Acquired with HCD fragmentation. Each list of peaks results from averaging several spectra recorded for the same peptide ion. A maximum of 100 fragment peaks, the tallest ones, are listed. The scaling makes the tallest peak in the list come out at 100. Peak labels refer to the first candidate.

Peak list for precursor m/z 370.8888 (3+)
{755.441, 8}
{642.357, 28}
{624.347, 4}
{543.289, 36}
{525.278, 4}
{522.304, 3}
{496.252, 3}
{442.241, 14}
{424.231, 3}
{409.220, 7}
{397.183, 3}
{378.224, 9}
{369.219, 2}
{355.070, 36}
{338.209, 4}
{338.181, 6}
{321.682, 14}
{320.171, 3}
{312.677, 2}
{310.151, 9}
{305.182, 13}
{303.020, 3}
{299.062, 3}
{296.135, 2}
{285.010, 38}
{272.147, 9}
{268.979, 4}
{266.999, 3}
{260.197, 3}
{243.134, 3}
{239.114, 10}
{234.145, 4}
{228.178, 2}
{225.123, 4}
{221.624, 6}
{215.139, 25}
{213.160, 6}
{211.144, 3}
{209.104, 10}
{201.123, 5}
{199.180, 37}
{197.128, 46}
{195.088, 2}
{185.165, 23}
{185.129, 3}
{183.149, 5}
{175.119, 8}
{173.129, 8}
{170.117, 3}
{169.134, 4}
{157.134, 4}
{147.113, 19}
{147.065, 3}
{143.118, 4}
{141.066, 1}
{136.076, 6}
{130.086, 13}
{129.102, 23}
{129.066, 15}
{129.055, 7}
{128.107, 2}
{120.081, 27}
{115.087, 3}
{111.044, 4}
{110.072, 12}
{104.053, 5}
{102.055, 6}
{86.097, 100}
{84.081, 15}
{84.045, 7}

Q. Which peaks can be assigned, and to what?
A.
y1 +K	147.113
y2 +S	234.145
y3 +A	305.182
y4 +H	442.241
y4^2	221.624
y5 +T	543.289
y5^2	272.147
y6 +V	642.357
y6^2	321.682
y7 +L	755.441
y7^2	378.224
b2 +EI	243.134
y1-H2O	129.102
y1-NH3	130.086
y4-H2O	424.231
y5-H2O	525.278
y6-H2O	624.347
y6-H2O^2	312.677
y7-H2O^2	369.219
b2-H2O	225.123
b3-H2O	338.209
a1	102.055
a2	215.139
internal-VT-CO	173.129
internal-LV-CO	185.165
internal-VT	201.123
internal-HA	209.104
internal-LV	213.160
internal-TH	239.114
internal-HAS	296.135
internal-THA	310.151
internal-VTH-H2O	320.171
internal-VTH	338.181
internal-THAS	397.183
internal-VTHA	409.220
imm(E-H2O)	84.045
imm(K-NH3)	84.081
imm(L/I)	86.097
imm(H)	110.072

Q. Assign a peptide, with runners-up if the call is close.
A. EILLVTHASK
Chance of being right: 99%
Other possibilities: none in contention

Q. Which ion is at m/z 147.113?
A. m/z: 147.113 | Ion: y1 | Description: the last residue (K), charge 1+